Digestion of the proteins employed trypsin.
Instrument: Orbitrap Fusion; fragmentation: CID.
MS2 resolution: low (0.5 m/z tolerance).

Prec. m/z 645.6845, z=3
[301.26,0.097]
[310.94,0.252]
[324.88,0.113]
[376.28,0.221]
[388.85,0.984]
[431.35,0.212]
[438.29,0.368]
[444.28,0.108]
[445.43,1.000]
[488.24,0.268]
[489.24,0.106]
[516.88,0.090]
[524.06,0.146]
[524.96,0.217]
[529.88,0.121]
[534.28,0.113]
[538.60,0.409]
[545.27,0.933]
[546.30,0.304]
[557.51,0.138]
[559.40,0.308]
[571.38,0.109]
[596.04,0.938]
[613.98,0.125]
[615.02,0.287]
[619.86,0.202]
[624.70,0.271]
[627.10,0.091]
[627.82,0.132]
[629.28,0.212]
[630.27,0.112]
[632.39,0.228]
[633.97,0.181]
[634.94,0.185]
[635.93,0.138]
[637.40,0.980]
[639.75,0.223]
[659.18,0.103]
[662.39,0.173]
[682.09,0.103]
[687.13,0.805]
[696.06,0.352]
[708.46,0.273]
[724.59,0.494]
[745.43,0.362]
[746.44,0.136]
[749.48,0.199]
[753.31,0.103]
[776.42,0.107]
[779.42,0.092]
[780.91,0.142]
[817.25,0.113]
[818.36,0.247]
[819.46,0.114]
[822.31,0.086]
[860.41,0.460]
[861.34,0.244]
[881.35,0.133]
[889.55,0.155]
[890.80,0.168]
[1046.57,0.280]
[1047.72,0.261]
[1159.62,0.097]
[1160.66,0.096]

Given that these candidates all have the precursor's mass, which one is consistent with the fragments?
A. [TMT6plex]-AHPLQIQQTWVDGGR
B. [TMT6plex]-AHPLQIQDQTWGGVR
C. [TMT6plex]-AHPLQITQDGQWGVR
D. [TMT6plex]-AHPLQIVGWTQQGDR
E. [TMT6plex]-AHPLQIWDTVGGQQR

Candidate E.

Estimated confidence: 99%
Assigned peaks: b1 301.26, b4++ 324.88, b5++ 388.85, b2 438.29, b6++ 445.43, y4 488.24, y4 isotope 489.24, y9++ 524.06, b7++ 538.60, y5 545.27, y5 isotope 546.30, b8++ 596.04, b9-H2O++ 637.40, p-H2O+++ 639.75, b10-H2O++ 687.13, b10++ 696.06, b11++ 724.59, y7 745.43, y7 isotope 746.44, y13++ 749.48, b5 776.42, y8 860.41, y8 isotope 861.34, b6 889.55, y9 1046.57, y10 1159.62